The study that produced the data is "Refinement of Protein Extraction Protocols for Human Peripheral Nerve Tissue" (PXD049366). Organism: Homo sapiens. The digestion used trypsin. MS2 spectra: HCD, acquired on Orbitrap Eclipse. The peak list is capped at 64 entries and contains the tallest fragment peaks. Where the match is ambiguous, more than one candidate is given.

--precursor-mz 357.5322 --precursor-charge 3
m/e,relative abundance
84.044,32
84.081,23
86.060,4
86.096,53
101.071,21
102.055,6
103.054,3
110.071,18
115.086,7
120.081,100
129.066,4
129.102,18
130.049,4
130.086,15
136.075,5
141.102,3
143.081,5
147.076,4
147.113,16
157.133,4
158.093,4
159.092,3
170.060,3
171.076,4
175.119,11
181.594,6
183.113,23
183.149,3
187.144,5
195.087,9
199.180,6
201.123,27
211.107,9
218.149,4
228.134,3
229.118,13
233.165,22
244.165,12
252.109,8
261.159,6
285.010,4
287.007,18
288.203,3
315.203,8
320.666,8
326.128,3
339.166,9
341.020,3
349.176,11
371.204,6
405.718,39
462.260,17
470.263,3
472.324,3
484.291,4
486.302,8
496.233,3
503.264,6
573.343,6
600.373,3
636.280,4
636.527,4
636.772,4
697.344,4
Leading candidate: FLLGHGMPAK
P(correct): 99%
Next best: none
Formula: C50H79N13O11S | Theoretical neutral mass: 1069.5743 Da | Explained intensity: 59% | Source protein: ABC-type organic anion transporter ABCA8 (ABCA8, O94911) | Residues: 139-148 | Order taken from the database: G6-M7
Assigned peaks:
imm(K-17)	84.081
imm(L/I)	86.096
imm(H)	110.071
imm(F)	120.081
y1-18	129.102
y1-17	130.086
y1	147.113
int. GH	195.087
y2-17	201.123
y2	218.149
a2	233.165
int. GHG	252.109
b2	261.159
y3	315.203
y6^2	320.666
int. HGM	326.128
y7^2	349.176
y8^2	405.718
y9^2	462.260
y5	503.264
y7	697.344